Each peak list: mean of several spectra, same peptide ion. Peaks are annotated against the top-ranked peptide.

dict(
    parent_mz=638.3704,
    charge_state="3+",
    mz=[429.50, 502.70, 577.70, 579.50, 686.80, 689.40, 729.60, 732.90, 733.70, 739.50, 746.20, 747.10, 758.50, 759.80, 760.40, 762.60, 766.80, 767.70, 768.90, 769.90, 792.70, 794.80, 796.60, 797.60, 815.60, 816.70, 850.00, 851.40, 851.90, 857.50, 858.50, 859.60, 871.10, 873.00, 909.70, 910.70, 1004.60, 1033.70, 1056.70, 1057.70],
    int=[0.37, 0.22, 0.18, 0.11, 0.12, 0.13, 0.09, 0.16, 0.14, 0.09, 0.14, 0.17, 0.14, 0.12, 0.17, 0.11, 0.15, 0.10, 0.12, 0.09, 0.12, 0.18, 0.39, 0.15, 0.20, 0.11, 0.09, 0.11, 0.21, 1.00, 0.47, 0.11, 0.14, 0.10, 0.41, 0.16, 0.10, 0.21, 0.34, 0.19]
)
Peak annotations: 689.40 -> y6; 760.40 -> y7; 857.50 -> y8; 429.50 -> y8(2+); 1004.60 -> y9; 502.70 -> y9(2+); 739.50 -> b7; 796.60 -> b8; 909.70 -> b9; 1056.70 -> b10; 577.70 -> b11(2+); 797.60 -> b8 13C; 858.50 -> y8 13C; 910.70 -> b9 13C; 1057.70 -> b10 13C
Leading candidate: ARALTLLGLFPAEEGARK
Estimated confidence: high, 90%
Other candidates: none
Molecular formula: C86H145N25O24 | Calculated monoisotopic mass: 1912.0894 Da | Protein match: Golgi to ER traffic protein 4 (get4, O74432) | Protein's organism: Schizosaccharomyces pombe | Residues whose order the peaks leave open: A1-L7, E13-K18

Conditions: The sample was sourced from Schizosaccharomyces pombe. Tandem mass spectra were obtained by CID. Fragment m/z values are accurate only to about 0.5.